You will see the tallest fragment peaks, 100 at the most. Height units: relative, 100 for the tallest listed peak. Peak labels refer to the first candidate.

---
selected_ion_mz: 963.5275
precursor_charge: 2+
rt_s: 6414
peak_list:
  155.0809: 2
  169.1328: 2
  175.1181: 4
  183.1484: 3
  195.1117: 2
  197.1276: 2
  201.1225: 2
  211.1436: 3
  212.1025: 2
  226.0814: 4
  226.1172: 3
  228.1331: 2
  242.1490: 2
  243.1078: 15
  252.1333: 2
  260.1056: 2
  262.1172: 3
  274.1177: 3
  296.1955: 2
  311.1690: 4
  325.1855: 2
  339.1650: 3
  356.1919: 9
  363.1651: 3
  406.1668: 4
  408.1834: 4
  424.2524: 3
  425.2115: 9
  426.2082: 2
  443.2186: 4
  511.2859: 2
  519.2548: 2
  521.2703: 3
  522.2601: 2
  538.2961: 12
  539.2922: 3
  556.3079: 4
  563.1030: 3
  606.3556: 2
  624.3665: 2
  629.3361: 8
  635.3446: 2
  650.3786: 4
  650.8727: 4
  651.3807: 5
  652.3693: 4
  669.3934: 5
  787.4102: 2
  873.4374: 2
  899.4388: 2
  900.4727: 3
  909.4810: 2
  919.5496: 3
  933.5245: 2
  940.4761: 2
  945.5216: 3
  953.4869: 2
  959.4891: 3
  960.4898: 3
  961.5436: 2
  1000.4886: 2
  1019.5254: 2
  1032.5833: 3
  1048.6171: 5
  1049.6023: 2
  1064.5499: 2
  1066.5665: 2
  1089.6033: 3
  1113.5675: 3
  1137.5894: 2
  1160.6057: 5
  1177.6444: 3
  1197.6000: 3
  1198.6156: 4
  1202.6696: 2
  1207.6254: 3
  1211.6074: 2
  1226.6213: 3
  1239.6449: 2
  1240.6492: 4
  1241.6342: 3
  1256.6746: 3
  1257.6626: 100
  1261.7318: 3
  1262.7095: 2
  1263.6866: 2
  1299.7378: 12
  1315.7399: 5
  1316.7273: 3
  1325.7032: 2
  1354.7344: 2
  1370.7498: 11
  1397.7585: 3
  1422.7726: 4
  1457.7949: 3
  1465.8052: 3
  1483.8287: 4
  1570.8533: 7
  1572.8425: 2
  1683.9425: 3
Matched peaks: [(175.1181, "y1 +R"), (787.4102, "y6"), (1160.6057, "y9 +PYI"), (1257.6626, "y10 +P"), (629.3361, "y10++"), (1370.7498, "y11 +L"), (1483.8287, "y12 +L"), (1570.8533, "y13 +S"), (1683.9425, "y14 +L"), (243.1078, "b2 +NQ"), (356.1919, "b3 +L"), (443.2186, "b4 +S"), (556.3079, "b5 +L"), (669.3934, "b6 +L"), (226.0814, "b2-NH3"), (339.1650, "b3-NH3"), (425.2115, "b4-H2O"), (538.2961, "b5-H2O"), (651.3807, "b6-H2O"), (652.3693, "b6-NH3"), (183.1484, "internal-LP-CO"), (195.1117, "internal-PP"), (201.1225, "internal-LS"), (211.1436, "internal-LP"), (242.1490, "internal-QL")]
Suggested sequence: NQLSLLPPYIC(+57.02)Q(+0.98)LPLR (high)
Mods: carbamidomethylation on C11 and deamidation on Q12
Theoretical neutral mass: 1925.0445 Da
Share of listed intensity explained: 51%
Protein: Leucine-rich repeat and calponin homology domain-containing protein 4 (LRCH4, O75427)
Residues: 124-139
Residues the ladder does not order: N1-Q2, P8-I10, C11-L15

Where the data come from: The sample material stems from Homo sapiens. The sample: strain: NB4; material: cells; medium: RPMI-1640; method: label-free nanoLC-MS/MS, Q Exactive, Top10 HCD. Peptides were produced with trypsin as the protease. Fragmentation by HCD.